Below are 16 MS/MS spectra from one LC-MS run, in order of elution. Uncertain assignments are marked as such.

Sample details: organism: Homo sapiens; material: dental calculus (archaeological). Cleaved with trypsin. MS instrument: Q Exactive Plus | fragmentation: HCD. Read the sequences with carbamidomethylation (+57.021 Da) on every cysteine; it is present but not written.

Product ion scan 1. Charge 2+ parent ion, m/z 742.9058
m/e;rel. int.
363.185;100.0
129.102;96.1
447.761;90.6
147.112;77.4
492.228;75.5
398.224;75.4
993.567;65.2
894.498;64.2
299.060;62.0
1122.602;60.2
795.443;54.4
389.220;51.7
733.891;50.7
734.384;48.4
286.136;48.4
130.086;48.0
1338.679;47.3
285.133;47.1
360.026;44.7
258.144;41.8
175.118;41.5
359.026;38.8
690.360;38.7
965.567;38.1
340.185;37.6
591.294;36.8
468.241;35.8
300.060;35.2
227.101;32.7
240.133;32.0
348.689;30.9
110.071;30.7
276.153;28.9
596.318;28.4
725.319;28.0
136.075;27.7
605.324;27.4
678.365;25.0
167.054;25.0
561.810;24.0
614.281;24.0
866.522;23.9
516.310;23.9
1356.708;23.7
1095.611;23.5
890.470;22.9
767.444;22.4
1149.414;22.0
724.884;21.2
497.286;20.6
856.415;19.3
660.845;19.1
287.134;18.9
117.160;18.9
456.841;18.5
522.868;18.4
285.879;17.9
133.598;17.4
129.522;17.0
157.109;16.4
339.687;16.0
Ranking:
  RTSHITVVVESQ[Deamidated]K (99%)
Mods: deamidation on Q12 | Calculated mass: 1483.7995 Da | Backbone bonds with an ion: 8 of 12
Peak identities:
immonium H	110.071
y1-H2O	129.102
y1-NH3	130.086
y1	147.112
y2-H2O	258.144
y2	276.153
b6-H2O++	339.687
b6++	348.689
y3	363.185
b7-H2O++	389.220
b7++	398.224
b8++	447.761
y4	492.228
b9++	497.286
b10++	561.810
y5	591.294
b11-H2O++	596.318
b11++	605.324
b12-H2O++	660.845
b6-H2O	678.365
y6	690.360
precursor-H2O++	733.891
precursor-NH3++	734.384
a7	767.444
b7	795.443
y8	890.470
b8	894.498
b9	993.567
y10-H2O	1122.602
b12	1338.679

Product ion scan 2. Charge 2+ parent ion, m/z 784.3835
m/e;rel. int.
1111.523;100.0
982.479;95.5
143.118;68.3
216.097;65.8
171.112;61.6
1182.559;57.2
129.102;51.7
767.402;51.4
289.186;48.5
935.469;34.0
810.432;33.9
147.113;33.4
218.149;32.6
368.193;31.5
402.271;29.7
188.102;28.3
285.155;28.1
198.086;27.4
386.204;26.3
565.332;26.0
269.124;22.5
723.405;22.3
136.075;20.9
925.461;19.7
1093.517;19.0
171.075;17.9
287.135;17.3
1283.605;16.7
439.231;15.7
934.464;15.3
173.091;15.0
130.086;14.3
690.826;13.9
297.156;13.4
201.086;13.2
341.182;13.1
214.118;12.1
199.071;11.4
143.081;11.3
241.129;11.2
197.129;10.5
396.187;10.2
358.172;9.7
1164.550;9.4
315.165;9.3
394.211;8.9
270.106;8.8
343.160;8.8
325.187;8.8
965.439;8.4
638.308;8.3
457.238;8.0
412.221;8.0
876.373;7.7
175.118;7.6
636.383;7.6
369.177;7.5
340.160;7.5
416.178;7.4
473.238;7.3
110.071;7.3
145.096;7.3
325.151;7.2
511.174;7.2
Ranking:
  AVNTAQ[Deamidated]GDSSAYLAAK (99%)
Mods: deamidation on Q6 | Calculated mass: 1566.7526 Da | Backbone bonds with an ion: 13 of 15
Peak identities:
y1-H2O	129.102
y1-NH3	130.086
immonium Y	136.075
int. AA	143.081
a2	143.118
int. TA-CO	145.096
y1	147.113
b2	171.112
int. TA	173.091
int. NT-CO	188.102
int. NT-H2O	198.086
int. AQ[Deamidated]	201.086
int. VN	214.118
int. NT	216.097
y2	218.149
int. NTA-H2O	269.124
b3	285.155
int. NTA	287.135
y3	289.186
int. VNT-H2O	297.156
int. VNT	315.165
b4-H2O	368.193
b4-NH3	369.177
b4	386.204
y4	402.271
int. NTAQ[Deamidated]	416.178
b5-H2O	439.231
b5	457.238
y5	565.332
y7	723.405
y8	810.432
y9	925.461
y10	982.479
y11-H2O	1093.517
y11	1111.523
y12-H2O	1164.550
y12	1182.559
y13	1283.605

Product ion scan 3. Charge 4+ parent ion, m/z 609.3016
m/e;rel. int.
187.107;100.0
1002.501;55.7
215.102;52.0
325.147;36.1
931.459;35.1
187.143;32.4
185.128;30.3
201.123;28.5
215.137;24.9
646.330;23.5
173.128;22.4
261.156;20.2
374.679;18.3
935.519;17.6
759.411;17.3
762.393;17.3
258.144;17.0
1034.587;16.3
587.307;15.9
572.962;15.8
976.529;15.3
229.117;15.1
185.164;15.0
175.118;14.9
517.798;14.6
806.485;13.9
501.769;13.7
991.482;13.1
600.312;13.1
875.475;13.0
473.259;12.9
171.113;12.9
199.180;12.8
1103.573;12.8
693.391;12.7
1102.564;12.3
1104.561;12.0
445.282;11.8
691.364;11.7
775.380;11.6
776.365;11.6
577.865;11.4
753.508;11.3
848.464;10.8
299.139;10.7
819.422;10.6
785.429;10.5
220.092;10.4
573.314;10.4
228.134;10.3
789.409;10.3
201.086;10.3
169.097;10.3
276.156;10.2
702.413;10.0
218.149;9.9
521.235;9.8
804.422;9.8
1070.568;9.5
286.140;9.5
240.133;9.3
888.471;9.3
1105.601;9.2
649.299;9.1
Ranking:
  HM[Oxidation]HVQVIDDTAGHTLAAASSVEK picked at isotope +1 (90%)
Mods: oxidation on M2 | Calculated mass: 2432.1754 Da | Backbone bonds with an ion: 8 of 22
Peak identities:
y2-H2O	258.144
y2	276.156
b5++	325.147
b6++	374.679
b4	521.235
b5	649.299
y7	691.364
y8	762.393
y9	875.475
y10	976.529

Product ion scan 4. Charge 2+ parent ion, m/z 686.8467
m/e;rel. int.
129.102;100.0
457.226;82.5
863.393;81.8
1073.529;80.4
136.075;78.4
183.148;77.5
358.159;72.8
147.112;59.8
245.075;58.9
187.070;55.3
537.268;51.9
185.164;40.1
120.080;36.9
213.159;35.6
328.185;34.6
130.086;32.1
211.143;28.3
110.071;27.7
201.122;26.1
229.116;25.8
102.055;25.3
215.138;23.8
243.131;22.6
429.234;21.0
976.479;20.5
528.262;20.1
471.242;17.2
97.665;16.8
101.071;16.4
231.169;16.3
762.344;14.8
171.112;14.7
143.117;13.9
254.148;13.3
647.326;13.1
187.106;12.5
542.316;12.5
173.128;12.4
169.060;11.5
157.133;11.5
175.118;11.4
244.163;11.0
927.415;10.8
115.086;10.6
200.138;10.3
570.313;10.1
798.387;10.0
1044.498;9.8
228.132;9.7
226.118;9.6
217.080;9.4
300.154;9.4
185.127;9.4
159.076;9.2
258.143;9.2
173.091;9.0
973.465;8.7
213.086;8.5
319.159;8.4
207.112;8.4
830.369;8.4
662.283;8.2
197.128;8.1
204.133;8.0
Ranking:
  Q[Deamidated]GIPITDEQ[Deamidated]LEK (98%)
Mods: deamidation on Q1 and deamidation on Q9 | Calculated mass: 1371.6769 Da | Backbone bonds with an ion: 7 of 11
Peak identities:
a1	102.055
y1-H2O	129.102
y1-NH3	130.086
y1	147.112
a2	159.076
b2-H2O	169.060
b2	187.070
y2-H2O	258.143
b3	300.154
y9-H2O++	528.262
y9++	537.268
y5	647.326
y6	762.344
y7	863.393
y8	976.479
y9	1073.529

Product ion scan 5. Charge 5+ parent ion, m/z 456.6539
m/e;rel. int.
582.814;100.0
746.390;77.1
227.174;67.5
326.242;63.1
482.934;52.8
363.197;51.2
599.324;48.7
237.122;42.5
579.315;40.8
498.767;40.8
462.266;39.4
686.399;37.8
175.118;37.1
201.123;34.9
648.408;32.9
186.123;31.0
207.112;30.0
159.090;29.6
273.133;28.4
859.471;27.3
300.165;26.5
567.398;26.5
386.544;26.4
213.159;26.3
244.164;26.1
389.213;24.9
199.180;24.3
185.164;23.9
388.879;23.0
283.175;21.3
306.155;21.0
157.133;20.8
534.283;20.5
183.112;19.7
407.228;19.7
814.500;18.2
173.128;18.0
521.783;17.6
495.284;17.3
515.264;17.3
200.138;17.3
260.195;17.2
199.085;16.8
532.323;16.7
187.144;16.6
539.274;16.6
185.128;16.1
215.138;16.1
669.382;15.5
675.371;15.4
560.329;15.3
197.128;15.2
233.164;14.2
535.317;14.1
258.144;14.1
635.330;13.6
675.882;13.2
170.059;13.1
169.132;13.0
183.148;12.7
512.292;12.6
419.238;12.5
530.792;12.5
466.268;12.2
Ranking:
  NWVRLYPGKPAHIFHVTSR picked at isotope +1 (99%)
Mods: none | Calculated mass: 2277.2283 Da | Backbone bonds with an ion: 12 of 18
Peak identities:
immonium W	159.090
y1	175.118
a2	273.133
int. PGK	283.175
y5++	300.165
int. PAH	306.155
y3	363.197
y10+++	388.879
y10+++ isotope	389.213
int. PAHI	419.238
y4	462.266
y13+++	482.934
y8++	498.767
int. VRLY	532.323
y9++	534.283
b4-NH3	539.274
y10++	582.814
y5	599.324
b5	669.382
y12++	675.371
y6	746.390
y7	859.471

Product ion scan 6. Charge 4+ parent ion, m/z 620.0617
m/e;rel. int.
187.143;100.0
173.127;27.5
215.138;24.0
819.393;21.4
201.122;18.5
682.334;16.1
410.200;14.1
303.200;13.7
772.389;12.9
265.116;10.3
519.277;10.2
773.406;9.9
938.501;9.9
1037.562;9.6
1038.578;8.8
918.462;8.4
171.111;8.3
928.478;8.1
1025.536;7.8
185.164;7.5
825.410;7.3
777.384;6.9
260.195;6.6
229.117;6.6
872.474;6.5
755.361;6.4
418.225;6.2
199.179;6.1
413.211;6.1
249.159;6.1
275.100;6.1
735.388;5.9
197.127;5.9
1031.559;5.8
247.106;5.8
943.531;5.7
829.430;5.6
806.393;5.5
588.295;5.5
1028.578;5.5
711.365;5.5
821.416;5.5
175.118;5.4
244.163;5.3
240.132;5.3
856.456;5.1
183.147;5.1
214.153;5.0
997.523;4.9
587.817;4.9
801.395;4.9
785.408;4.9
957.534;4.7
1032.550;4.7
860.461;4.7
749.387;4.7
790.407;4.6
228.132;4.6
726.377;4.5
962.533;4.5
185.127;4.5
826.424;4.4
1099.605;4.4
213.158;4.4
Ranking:
  TIEYDPNRSAN[Deamidated]IALVHYTDGVK (50%)
  TIEYDPN[Deamidated]RSANIALVHYTDGVK (35%)
Peak identities, taking the likeliest candidate:
int. IA	185.127
int. LV-CO	185.164
a2	187.143
b2-H2O	197.127
int. N[Deamidated]I-CO	201.122
int. LV	213.158
b2	215.138
int. N[Deamidated]I	229.117
int. YT-H2O	247.106
int. YT	265.116
y3	303.200
y7++	410.200
y4	418.225
y5	519.277
y6	682.334
y7	819.393
y8	918.462
y17++	928.478

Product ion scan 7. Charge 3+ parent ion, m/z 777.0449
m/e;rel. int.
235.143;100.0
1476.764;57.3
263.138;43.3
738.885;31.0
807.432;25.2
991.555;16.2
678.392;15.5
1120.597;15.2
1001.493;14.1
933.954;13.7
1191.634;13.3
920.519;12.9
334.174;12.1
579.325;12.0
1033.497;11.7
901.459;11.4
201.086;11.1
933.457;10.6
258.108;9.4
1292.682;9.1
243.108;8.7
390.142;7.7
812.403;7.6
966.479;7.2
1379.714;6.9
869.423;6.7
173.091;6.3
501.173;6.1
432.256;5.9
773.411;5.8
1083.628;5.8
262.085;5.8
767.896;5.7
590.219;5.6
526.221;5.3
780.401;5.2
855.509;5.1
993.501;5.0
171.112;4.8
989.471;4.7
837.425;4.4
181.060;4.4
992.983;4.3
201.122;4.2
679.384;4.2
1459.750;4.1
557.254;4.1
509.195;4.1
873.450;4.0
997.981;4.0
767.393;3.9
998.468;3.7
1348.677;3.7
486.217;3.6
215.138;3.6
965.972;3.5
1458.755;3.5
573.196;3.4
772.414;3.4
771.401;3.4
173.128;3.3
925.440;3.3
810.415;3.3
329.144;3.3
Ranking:
  YVAEGANM[Oxidation]PSTAEAIEVFREK picked at isotope +1 (99%)
Mods: oxidation on M8 | Calculated mass: 2327.1104 Da | Backbone bonds with an ion: 16 of 20
Peak identities:
int. VA	171.112
int. TA	173.091
int. AE	201.086
a2	235.143
int. GAN	243.108
int. AEG	258.108
int. NM[Oxidation]	262.085
b2	263.138
int. AEGA	329.144
b3	334.174
int. GANM[Oxidation]	390.142
y3	432.256
int. PSTAE	486.217
int. PSTAEA	557.254
y4	579.325
y5	678.392
y13++	738.885
y14-CH4SO++	780.401
y6	807.432
y14++	812.403
y15-CH4SO++	837.425
y15++	869.423
y17-CH4SO++	901.459
y7	920.519
y17++	933.457
y17++ isotope	933.954
y18-CH4SO++	965.972
y18-CH4SO++ isotope	966.479
y18-NH3++	989.471
y8	991.555
y18++	997.981
y19-CH4SO++	1001.493
y19++	1033.497
y9	1120.597
y10	1191.634
y11	1292.682
y12	1379.714
y13-H2O	1458.755
y13-NH3	1459.750
y13	1476.764

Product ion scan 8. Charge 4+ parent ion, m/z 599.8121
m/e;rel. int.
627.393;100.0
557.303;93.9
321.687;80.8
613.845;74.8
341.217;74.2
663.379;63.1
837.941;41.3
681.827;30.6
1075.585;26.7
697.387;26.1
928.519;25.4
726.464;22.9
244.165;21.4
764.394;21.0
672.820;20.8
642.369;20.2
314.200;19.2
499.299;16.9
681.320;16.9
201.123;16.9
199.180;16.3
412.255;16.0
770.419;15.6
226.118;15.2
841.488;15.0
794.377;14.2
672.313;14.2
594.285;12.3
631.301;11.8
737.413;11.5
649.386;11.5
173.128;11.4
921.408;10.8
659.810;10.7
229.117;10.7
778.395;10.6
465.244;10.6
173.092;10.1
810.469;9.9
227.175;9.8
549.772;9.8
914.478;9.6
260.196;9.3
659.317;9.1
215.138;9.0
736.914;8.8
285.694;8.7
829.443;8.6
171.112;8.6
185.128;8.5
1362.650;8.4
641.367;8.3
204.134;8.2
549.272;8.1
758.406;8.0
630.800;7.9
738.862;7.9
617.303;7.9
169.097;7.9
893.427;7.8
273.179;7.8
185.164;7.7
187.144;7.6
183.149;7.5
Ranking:
  FAQ[Deamidated]HLLDRDYTPQIGDIAPPK (75%)
Peak identities:
y3++	171.112
y2	244.165
y3	341.217
y4	412.255
b9++	549.272
b9++ isotope	549.772
b10++	630.800
b10++ isotope	631.301
b11++	681.320
y7	697.387
y8	810.469

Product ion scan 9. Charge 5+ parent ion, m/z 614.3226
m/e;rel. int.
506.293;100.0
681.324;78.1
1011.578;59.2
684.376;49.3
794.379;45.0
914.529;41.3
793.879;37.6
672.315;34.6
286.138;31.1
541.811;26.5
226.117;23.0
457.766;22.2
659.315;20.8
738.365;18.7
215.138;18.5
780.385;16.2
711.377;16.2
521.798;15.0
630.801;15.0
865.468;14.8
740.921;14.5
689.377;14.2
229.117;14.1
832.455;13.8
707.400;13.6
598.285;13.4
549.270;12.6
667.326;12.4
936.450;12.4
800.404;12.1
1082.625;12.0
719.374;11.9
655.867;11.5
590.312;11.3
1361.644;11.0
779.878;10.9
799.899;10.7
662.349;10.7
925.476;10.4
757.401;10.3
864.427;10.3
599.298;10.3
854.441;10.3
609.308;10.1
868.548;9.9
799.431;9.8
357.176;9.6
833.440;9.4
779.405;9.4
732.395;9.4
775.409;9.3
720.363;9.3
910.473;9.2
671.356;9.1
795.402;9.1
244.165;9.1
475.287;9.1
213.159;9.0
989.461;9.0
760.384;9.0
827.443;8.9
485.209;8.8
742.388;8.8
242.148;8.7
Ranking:
  FAQ[Deamidated]HLLDRDYTPQIGDIAPPKVDVASAK picked at isotope +1 (90%)
Mods: deamidation on Q3 | Calculated mass: 3065.5822 Da | Backbone bonds with an ion: 15 of 27
Peak identities:
int. PQ	226.117
int. LD	229.117
int. QI	242.148
int. IGD	286.138
int. GDIA	357.176
y9++	457.766
y5	475.287
b4	485.209
y10++	506.293
y11++	541.811
b9++	549.270
y6	590.312
b10++	630.801
y13++	655.867
b11-H2O++	672.315
b11++	681.324
y14++	684.376
y7	689.377
b6	711.377
y15++	740.921
b13++	793.879
b13++ isotope	794.379
y9	914.529
b16++	936.450
y10	1011.578
y11	1082.625
b11	1361.644

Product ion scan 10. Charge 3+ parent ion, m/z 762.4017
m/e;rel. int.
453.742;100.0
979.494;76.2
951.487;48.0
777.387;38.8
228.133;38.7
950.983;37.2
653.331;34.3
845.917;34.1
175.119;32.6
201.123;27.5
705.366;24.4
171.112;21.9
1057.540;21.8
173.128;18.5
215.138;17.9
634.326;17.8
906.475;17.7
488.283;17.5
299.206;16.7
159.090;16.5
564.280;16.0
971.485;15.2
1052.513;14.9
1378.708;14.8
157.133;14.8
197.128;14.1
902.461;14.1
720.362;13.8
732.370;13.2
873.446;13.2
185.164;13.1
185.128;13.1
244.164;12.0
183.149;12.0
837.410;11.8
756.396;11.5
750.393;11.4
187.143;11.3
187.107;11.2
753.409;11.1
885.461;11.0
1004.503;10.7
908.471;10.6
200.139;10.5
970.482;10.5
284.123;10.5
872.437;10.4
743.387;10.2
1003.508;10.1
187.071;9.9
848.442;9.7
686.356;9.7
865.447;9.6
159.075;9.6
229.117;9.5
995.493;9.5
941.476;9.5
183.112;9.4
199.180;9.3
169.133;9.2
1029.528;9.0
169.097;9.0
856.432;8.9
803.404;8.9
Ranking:
  GLGVGPLHNAAYLDFRDAIER picked at isotope +1 (99%)
Mods: none | Calculated mass: 2283.1760 Da | Backbone bonds with an ion: 11 of 20
Peak identities:
int. AI-CO	157.133
int. DA-CO	159.075
b2	171.112
y1	175.119
int. AI	185.128
int. DA	187.071
a3	200.139
int. LD-CO	201.123
b3	228.133
int. LD	229.117
y7++	453.742
y4	488.283
y18+++	686.356
y19+++	705.366
y12++	720.362
y13++	777.387
y14-NH3++	837.410
y14++	845.917
y15++	902.461
y7	906.475
y16++	950.983
y16++ isotope	951.487
y17-H2O++	970.482
y17++	979.494
y19++	1057.540
b14	1378.708

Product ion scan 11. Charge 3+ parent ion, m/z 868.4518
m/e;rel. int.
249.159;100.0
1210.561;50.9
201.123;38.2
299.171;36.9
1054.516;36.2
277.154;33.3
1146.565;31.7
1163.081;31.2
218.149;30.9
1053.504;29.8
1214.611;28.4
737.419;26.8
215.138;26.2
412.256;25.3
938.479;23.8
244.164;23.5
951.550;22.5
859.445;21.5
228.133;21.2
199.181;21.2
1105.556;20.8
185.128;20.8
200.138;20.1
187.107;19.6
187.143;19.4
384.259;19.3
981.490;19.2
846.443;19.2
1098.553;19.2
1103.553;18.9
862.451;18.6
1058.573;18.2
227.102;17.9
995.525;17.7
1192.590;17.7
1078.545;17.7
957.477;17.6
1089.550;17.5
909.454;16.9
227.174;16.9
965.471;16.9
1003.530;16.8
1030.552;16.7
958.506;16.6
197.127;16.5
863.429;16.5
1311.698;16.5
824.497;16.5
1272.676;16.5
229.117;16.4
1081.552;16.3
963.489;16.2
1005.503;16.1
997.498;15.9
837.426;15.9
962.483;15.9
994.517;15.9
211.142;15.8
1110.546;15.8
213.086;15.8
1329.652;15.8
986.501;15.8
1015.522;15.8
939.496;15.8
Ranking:
  YIFATRVSFEDGTYTIYKLDAK picked at isotope +2 (85%)
Mods: none | Calculated mass: 2600.3163 Da | Backbone bonds with an ion: 9 of 21
Peak identities:
y2-H2O	200.138
y2-NH3	201.123
y2	218.149
a2	249.159
b2	277.154
y6	737.419
y8	951.550
y17-H2O++	994.517
y17++	1003.530
b18++	1078.545
y19++	1089.550
y20++	1163.081
b20++	1192.590
b10	1214.611
y11	1272.676
b11	1329.652

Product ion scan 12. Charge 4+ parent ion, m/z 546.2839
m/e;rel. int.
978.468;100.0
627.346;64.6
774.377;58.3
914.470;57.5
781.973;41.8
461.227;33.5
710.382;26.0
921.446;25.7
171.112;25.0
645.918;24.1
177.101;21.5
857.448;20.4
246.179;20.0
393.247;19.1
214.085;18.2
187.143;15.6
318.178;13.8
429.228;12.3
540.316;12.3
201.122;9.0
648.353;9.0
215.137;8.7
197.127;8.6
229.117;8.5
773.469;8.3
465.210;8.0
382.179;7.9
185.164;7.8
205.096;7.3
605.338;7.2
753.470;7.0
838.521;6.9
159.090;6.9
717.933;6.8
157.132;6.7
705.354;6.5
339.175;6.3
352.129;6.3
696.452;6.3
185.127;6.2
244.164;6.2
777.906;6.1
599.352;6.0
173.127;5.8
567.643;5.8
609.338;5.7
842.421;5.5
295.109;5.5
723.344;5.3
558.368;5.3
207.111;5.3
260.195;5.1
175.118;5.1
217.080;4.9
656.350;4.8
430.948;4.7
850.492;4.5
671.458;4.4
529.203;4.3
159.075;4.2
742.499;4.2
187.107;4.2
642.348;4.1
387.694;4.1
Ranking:
  SFRQWFDSNEAAALLARAK picked at isotope +1 (40%)
  SFRQWFDSN[Deamidated]EAAALLARAK (15%)
Peak identities, taking the likeliest candidate:
immonium W	159.090
y2-NH3	201.122
a2	207.111
y5	558.368
y13-H2O++	656.350
y6	671.458
b5	705.354
y7	742.499

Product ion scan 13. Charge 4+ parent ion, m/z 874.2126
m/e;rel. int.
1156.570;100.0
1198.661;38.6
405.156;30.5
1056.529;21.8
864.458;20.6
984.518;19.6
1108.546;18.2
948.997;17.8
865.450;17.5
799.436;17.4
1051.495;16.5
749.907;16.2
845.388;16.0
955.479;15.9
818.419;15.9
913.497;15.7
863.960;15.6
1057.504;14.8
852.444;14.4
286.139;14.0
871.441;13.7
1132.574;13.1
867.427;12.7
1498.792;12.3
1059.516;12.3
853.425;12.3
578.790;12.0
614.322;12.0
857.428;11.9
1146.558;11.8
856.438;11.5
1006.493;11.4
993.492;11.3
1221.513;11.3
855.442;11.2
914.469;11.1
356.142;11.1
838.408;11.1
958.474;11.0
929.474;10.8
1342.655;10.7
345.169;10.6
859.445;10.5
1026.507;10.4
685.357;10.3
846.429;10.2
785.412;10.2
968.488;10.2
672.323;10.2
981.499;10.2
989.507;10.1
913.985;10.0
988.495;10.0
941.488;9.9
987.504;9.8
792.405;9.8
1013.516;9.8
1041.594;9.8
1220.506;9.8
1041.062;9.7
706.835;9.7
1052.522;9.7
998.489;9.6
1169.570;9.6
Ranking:
  VADAAAAAKAN[Deamidated]TPEELAAVEVDGKPAGEAILELSAK picked at isotope +2 (90%)
Mods: deamidation on N11 | Calculated mass: 3490.8043 Da | Backbone bonds with an ion: 11 of 35
Peak identities:
b3	286.139
int. PEE	356.142
y15++	749.907
y16++	799.436
y17-NH3++	855.442
y17++	863.960
y17++ isotope	864.458
y18++	913.497
y19++	948.997
b11	955.479
y20++	984.518
b21-H2O++	988.495
y21++	1041.062
b12	1056.529
y12	1198.661
y15	1498.792

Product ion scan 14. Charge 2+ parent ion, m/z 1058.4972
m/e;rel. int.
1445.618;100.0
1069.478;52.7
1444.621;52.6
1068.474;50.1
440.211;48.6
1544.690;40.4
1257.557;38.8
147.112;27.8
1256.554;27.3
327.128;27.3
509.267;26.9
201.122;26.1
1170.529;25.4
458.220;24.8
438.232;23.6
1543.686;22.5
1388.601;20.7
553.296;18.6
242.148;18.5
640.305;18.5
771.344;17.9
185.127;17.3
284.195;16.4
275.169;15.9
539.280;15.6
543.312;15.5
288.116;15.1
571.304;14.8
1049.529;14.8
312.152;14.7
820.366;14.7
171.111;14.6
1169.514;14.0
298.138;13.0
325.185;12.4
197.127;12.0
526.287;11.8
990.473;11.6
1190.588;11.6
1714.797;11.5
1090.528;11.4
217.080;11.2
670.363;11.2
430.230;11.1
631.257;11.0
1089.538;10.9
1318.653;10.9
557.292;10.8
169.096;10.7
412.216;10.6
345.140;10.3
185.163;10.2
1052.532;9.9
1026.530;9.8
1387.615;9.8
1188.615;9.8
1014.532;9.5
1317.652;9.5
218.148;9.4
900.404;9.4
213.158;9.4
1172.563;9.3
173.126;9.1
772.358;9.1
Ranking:
  LSEAGLVGMSTPAEMMAYGAK picked at isotope +2 (90%)
Mods: none | Calculated mass: 2112.9894 Da | Backbone bonds with an ion: 14 of 20
Peak identities:
y1	147.112
int. PA	169.096
int. GL	171.111
a2	173.126
int. LV-CO	185.163
b2	201.122
int. LV	213.158
int. SE	217.080
y2	218.148
int. AGL	242.148
y3	275.169
int. SEA	288.116
int. PAE	298.138
b3-H2O	312.152
int. SEAG	345.140
y4	438.232
b5-H2O	440.211
b5	458.220
y5	509.267
a6	543.312
b6-H2O	553.296
b6	571.304
int. PAEMMA	631.257
y6	640.305
b7	670.363
y7	771.344
y16-NH3++	820.366
y10	1068.474
y10 isotope	1069.478
y11	1169.514
y12	1256.554
y12 isotope	1257.557
y14	1444.621
y14 isotope	1445.618
y15	1543.686
y15 isotope	1544.690

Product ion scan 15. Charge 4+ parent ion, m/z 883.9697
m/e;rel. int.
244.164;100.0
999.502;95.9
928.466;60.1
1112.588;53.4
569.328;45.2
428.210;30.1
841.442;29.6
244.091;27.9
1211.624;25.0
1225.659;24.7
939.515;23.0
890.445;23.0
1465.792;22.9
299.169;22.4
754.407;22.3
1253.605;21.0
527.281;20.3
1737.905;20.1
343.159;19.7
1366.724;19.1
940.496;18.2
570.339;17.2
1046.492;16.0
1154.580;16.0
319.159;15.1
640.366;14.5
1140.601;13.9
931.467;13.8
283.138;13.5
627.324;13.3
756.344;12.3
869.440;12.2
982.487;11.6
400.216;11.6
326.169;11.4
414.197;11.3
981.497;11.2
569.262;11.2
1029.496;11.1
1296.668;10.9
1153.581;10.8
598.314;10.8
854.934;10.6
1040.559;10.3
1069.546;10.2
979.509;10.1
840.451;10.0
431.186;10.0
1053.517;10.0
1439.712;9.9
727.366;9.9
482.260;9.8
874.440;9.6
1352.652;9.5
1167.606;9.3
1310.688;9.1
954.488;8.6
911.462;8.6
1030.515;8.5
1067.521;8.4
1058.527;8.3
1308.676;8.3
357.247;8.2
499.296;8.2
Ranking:
  ALNEVAADDVRVLVTGNPANTNALIASSNAPDIPK picked at isotope +2 (99%)
Mods: none | Calculated mass: 3529.8376 Da | Backbone bonds with an ion: 20 of 34
Peak identities:
int. NE	244.091
y2	244.164
int. NPA	283.138
b3	299.169
int. PDI	326.169
int. NEV	343.159
y3	357.247
a4	400.216
int. NEVA	414.197
b4	428.210
b5	527.281
int. PANTNA	569.262
y5	569.328
b6	598.314
b12++	627.324
y6	640.366
y7	754.407
y8	841.442
y9	928.466
y19++	954.488
y10-H2O	981.497
y10-NH3	982.487
y10	999.502
y11	1112.588
b23++	1153.581
b11	1154.580
y12	1225.659
b13	1366.724
b14	1465.792
b17	1737.905

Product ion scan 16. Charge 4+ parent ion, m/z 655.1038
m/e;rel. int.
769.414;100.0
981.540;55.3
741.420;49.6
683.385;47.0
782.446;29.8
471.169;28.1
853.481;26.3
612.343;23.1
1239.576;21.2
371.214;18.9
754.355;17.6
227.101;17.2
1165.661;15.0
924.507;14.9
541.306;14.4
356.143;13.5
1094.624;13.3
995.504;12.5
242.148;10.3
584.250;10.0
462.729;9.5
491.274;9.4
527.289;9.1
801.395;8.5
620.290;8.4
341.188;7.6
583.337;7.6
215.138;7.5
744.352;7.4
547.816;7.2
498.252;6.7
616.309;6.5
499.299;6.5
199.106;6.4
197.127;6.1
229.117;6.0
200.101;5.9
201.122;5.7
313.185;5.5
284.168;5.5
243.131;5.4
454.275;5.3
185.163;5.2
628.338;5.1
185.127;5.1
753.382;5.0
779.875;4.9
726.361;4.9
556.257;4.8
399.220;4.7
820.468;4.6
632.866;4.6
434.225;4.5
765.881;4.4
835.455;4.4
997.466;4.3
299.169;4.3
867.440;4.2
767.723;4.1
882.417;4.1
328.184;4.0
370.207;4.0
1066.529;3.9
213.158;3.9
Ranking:
  LEARQ[Deamidated]GIPEEDLVAIGAAVAASLGHK picked at isotope +1 (90%)
Mods: deamidation on Q5 | Calculated mass: 2615.3919 Da | Backbone bonds with an ion: 17 of 25
Peak identities:
int. AI	185.127
int. LV-CO	185.163
int. PE-CO	199.106
int. GAA	200.101
int. SL	201.122
int. LV	213.158
a2	215.138
int. PE	227.101
int. DL	229.117
int. AIG	242.148
b2	243.131
y2	284.168
int. GAAV	299.169
int. AIGA	313.185
int. DLV	328.184
y3	341.188
int. PEE	356.143
int. DLVA	399.220
y4	454.275
int. PEED	471.169
y11++	491.274
b9++	498.252
y5	541.306
y12++	547.816
y13++	583.337
int. PEEDL	584.250
y6	612.343
b11++	620.290
y14++	632.866
y7	683.385
b13++	726.361
a7	741.420
b14-NH3++	753.382
b7	769.414
y8	782.446
y9	853.481
y18-NH3++	867.440
y10	924.507
y11	981.540
b9	995.504
y12	1094.624
y13	1165.661
b11	1239.576